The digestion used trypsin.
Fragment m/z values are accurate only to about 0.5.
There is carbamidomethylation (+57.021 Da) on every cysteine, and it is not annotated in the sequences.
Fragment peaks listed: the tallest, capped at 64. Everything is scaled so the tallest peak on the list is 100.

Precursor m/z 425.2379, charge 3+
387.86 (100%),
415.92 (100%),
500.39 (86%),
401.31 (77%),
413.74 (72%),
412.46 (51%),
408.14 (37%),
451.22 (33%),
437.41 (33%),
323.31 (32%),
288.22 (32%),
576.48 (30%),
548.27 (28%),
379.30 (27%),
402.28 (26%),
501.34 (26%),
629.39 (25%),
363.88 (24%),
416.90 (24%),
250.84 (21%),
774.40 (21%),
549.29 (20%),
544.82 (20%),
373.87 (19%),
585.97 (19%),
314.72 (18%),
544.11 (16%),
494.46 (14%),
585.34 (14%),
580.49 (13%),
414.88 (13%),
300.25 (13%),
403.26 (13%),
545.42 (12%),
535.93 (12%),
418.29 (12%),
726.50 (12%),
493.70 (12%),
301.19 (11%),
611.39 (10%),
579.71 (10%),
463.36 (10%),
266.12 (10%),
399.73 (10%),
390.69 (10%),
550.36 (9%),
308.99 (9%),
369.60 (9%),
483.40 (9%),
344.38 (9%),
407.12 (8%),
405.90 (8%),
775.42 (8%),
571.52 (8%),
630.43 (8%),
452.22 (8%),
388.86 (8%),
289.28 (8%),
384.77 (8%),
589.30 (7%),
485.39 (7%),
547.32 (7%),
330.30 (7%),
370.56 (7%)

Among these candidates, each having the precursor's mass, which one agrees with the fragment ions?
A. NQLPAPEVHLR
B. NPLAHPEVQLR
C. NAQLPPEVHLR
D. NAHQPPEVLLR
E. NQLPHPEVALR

D
Matched b and y ions per candidate: 4 for A, 6 for B, 5 for C, 19 for D and 5 for E.

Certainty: very high
Marked peaks: 288.22 y2 | 323.31 b6^2+ | 363.88 y6^2+ or y9^3+ | 387.86 b7^2+ | 401.31 y3 | 402.28 y3 M+1 | 412.46 y7^2+ | 437.41 b8^2+ | 451.22 b4 | 452.22 b4 M+1 | 493.70 b9^2+ | 500.39 y4 | 501.34 y4 M+1 | 544.82 y9^2+ | 548.27 b5 | 580.49 y10^2+ | 629.39 y5 | 630.43 y5 M+1 | 726.50 y6 | 774.40 b7 | 775.42 b7 M+1